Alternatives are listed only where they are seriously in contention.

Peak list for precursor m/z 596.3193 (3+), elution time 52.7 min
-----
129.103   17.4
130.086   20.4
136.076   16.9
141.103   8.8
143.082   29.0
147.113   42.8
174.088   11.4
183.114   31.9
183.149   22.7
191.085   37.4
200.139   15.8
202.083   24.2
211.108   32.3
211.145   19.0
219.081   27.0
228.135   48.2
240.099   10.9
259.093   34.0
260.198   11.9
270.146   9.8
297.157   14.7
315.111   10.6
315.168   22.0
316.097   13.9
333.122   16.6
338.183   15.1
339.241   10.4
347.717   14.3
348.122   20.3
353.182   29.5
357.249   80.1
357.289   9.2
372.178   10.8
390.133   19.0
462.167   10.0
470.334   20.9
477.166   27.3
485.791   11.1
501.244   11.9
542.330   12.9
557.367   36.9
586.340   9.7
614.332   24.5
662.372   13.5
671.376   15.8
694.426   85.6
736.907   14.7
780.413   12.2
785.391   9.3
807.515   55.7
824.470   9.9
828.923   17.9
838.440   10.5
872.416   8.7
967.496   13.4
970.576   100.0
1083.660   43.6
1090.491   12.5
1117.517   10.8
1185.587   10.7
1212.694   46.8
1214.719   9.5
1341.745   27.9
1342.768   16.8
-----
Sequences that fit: {"INSMEEIYLHSLPIK": "99%"}
PTMs: none; Elemental formula: C81H131N19O24S; Precursor mass error: +1.4 ppm; Source protein: Small ribosomal subunit protein uS5 (FUG_LOCUS289739, A0A2H3FY04); Organism: Gibberella zeae; Precursor neutral mass: 1785.936 Da; Residues whose order the peaks leave open: I1-N2
Peak assignments: y1-H2O = 129.10; y1-NH3 = 130.09; immonium Y = 136.08; y1 = 147.11; internal NS-CO = 174.09; internal LP-CO = 183.15; internal SM-CO = 191.09; a2 = 200.14; internal NS = 202.08; b2-NH3 = 211.11; internal LP = 211.15; internal SM = 219.08; b2 = 228.14; internal EE = 259.09; y2 = 260.20; b3-H2O = 297.16; internal NSM-H2O = 315.11; b3 = 315.17; internal NSM = 333.12; internal LHS = 338.18; y3-H2O = 339.24; y6²⁺ = 347.72; internal SME = 348.12; y3 = 357.25; internal EEI = 372.18; internal MEE = 390.13; internal NSME = 462.17; y4 = 470.33; internal SMEE = 477.17; y8²⁺ = 485.79; internal YLHS = 501.24; y9²⁺ = 542.33; y5 = 557.37; y11-H2O²⁺ = 662.37; y11²⁺ = 671.38; y6 = 694.43; y13²⁺ = 780.41; y7 = 807.52; y14-NH3²⁺ = 828.92; y8 = 970.58; y9 = 1083.66; y10 = 1212.69; y11 = 1341.75

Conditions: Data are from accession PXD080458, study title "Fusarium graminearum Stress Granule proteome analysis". The sample derives from Fusarium graminearum. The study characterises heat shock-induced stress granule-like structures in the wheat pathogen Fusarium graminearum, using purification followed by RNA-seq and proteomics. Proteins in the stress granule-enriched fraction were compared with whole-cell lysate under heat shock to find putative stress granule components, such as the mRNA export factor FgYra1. Conditions of this sample: extract: stress granule-enriched fraction. Protease used: trypsin. Instrument used: Q Exactive.